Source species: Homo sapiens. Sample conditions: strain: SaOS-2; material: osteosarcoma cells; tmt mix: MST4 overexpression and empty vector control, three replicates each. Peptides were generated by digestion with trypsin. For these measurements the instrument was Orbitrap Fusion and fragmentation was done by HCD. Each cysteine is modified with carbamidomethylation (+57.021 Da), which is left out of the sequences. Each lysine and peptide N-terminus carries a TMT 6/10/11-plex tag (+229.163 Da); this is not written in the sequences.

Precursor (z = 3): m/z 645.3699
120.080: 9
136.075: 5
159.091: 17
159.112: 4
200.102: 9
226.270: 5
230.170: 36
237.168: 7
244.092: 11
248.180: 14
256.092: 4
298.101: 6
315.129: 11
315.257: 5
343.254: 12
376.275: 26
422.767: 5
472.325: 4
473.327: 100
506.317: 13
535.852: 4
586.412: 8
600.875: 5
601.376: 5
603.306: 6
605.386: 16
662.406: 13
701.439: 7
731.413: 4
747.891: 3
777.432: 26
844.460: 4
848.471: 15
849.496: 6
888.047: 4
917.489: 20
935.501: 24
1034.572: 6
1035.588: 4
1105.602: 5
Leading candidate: IYVGN[+0.9840]ASVAQDIPK
How sure: high, 99%
Elemental formula: C82[13C]8H146N18[15N]2O26
Mass error: -2.5 ppm
Intensity explained: 77%
Bonds covered: 13 of 13
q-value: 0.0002
Protein match: Dual specificity protein phosphatase 3 (DUSP3, P51452)
Precursor neutral mass: 1933.088 Da
Fragment ions: 136.075 is immonium Y; 200.102 is internal AQ; 230.170 is tag ion; 237.168 is y2++; 244.092 is internal QD; 315.129 is internal AQD; 315.257 is a1+; 343.254 is b1+; 376.275 is y1+; 473.327 is y2+; 506.317 is b2+; 586.412 is y3+; 605.386 is b3+; 662.406 is b4+; 701.439 is y4+; 777.432 is b5+; 848.471 is b6+; 917.489 is b7-H2O+; 935.501 is b7+; 1034.572 is b8+; 1105.602 is b9+